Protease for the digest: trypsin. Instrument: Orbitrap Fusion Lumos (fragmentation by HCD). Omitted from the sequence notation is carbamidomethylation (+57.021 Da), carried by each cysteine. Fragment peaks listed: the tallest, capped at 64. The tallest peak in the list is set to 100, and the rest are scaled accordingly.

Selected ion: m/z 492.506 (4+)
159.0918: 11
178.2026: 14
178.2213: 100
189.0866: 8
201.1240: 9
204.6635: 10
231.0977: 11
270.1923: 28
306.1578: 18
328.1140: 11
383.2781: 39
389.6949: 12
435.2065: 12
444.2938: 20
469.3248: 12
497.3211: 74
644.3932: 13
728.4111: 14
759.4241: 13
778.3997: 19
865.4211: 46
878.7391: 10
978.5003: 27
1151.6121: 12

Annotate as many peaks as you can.
internal ST 189.0866
internal LS 201.1240
internal TE 231.0977
b2 270.1923
y2 306.1578
b3 383.2781
y5(2+) 389.6949
y3 435.2065
a4 469.3248
b4 497.3211
b5 644.3932
b6 759.4241
y5 778.3997
y6 865.4211
y7 978.5003

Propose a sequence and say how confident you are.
{"RLLNFDTELSTK[+114.0429]EMR": "99%"}

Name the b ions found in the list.
b2, b3, b4, b5 and b6.

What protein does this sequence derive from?
E3 ubiquitin-protein ligase RNF213 (RNF213, Q63HN8), residues 4660 to 4674.

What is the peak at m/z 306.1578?
Identity of m/z 306.1578: y2 - the last 2 residues (MR), charge 1+.

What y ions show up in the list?
y2, y3, y5, y6 and y7.